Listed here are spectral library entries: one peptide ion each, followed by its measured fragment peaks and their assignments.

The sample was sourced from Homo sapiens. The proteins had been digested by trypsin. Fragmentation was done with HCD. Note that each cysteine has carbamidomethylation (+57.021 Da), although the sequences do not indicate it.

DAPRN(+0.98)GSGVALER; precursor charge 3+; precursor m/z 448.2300
116.071	28	?
129.103	83	?
141.067	56	?
149.024	136	?
149.046	85	?
150.045	27	?
151.042	44	?
157.135	112	int(AL-CO)
158.093	35	y1-NH3
159.077	290	a2
173.130	129	?
175.120	382	y1
185.130	48	int(AL)
187.072	69	b2
213.124	85	?
225.044	24	?
226.120	23	?
237.136	31	?
241.120	33	?
243.135	25	int(LE)
254.162	79	int(PR)
269.126	57	b5-H2O(2+)
287.136	58	y2-NH3
304.163	283	y2
321.173	25	?
326.987	74	?
341.020	65	?
342.020	86	?
343.018	356	?
345.014	25	?
359.031	63	?
360.031	101	?
361.028	365	?
363.023	41	?
382.209	41	?
400.222	25	y3-NH3
417.248	366	y3
431.089	23	?
453.248	23	?
471.258	49	y4-NH3
488.286	999	y4
522.274	41	?
552.257	27	?
570.271	112	?
570.805	39	?
578.811	184	y11(2+)
587.281	91	?
587.361	30	y5
588.298	27	?
623.304	25	?
641.303	104	?
644.377	59	y6
669.330	46	?
699.307	27	b7
712.381	40	?
728.334	39	a8
738.319	74	b8-H2O
740.375	57	?
756.331	378	b8
788.423	40	y8
827.405	55	a9
855.404	51	b9
903.464	24	y9
982.501	30	?
Confidence in the match: almost certain

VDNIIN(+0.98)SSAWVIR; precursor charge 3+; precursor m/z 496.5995
130.065	32	?
131.081	24	?
132.081	65	?
157.060	23	int(SS-H2O)
159.091	326	imm. W
169.097	33	?
170.060	61	?
175.071	25	int(SS)
175.119	193	y1
185.056	34	?
185.165	28	?
187.086	56	?
187.108	56	a2
199.180	23	?
200.139	117	int(NI-CO)
215.102	102	b2
228.134	65	int(NI)
229.118	61	int(IN(+0.98))
230.077	115	int(DN)
230.127	32	int(AW-CO)
254.076	48	?
258.123	64	int(AW)
258.160	43	int(WV-CO)
271.176	56	y2-NH3
272.087	25	?
278.665	197	y4-NH3(2+)
286.154	39	int(WV)
287.180	58	y4(2+)
288.203	238	y2
298.139	27	?
315.165	26	?
329.145	307	b3
341.217	25	int(NII)
343.160	101	int(DNI)
370.244	24	y3-NH3
371.156	21	?
379.197	33	?
387.271	654	y3
397.207	41	?
404.695	24	?
411.223	28	?
414.234	197	a4
439.218	22	?
442.228	255	b4
456.247	56	int(DNII)
510.293	29	?
511.246	37	?
527.319	22	a5
538.286	30	b5-NH3
555.314	80	b5
573.350	999	y4
582.286	24	?
644.387	369	y5
670.339	48	b6
731.419	148	y6
782.435	26	?
808.380	23	?
809.377	24	?
818.450	136	y7
897.449	46	?
915.463	48	y8-H2O
933.478	196	y8
1010.538	26	?
1046.561	59	y9
Confidence in the match: almost certain